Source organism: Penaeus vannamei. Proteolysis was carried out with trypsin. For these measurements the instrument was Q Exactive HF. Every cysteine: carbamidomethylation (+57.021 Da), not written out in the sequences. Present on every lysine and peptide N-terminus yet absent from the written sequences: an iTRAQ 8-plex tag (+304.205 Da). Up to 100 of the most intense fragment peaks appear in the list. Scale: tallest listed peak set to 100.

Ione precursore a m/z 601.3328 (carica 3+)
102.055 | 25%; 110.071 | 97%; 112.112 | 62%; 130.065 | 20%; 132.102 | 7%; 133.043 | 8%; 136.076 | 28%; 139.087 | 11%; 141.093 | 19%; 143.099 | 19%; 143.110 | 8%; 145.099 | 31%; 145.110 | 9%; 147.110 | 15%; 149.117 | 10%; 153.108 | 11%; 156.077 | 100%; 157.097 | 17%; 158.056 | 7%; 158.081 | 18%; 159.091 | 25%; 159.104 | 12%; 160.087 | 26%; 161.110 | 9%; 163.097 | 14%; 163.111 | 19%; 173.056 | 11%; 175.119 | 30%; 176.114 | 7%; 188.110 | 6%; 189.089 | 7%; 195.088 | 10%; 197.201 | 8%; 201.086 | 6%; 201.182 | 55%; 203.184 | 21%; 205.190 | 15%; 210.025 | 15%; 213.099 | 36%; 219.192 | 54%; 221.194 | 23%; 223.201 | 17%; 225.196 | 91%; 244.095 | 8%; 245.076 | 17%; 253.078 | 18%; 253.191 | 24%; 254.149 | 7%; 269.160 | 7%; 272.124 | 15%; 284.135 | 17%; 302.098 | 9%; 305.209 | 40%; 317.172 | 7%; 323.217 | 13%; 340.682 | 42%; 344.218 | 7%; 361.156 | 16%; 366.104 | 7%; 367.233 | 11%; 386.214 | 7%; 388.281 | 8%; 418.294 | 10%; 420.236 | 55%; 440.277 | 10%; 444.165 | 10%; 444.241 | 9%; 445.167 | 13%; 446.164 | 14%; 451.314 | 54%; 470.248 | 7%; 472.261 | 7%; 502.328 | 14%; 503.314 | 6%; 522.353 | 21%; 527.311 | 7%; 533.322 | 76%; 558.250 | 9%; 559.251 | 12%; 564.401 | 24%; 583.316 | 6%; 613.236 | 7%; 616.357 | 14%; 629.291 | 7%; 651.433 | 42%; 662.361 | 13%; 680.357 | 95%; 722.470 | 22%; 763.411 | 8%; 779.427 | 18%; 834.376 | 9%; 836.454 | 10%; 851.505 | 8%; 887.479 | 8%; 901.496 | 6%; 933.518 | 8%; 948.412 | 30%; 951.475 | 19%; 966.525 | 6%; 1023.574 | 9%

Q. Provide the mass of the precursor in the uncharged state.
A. (m/z − 1.00728) × 3 = 1800.977 Da.

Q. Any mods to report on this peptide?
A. Yes, report oxidation on M3.

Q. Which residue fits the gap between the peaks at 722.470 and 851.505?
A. Taking the difference yields 129.035, in agreement with glutamate (E), residue mass 129.043.

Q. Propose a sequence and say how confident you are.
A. DLM(+15.99)VGDEASKL (confidence 99%)

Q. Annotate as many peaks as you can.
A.
m/z 132.102: y1
m/z 564.401: y2
m/z 651.433: y3
m/z 722.470: y4
m/z 851.505: y5
m/z 420.236: b1
m/z 533.322: b2
m/z 680.357: b3
m/z 779.427: b4
m/z 836.454: b5
m/z 951.475: b6
m/z 616.357: b3-64
m/z 887.479: b6-64
m/z 901.496: parent(2+)
m/z 272.124: internal-VGD
m/z 302.098: internal-GDE
m/z 102.055: imm E

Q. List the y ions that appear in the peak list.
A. y1, y2, y3, y4 and y5.

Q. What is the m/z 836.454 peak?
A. m/z 836.454 is identified as b5, representing the first 5 residues (DLMVG), charge 1+.

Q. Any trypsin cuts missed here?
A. The count is 1, after K10.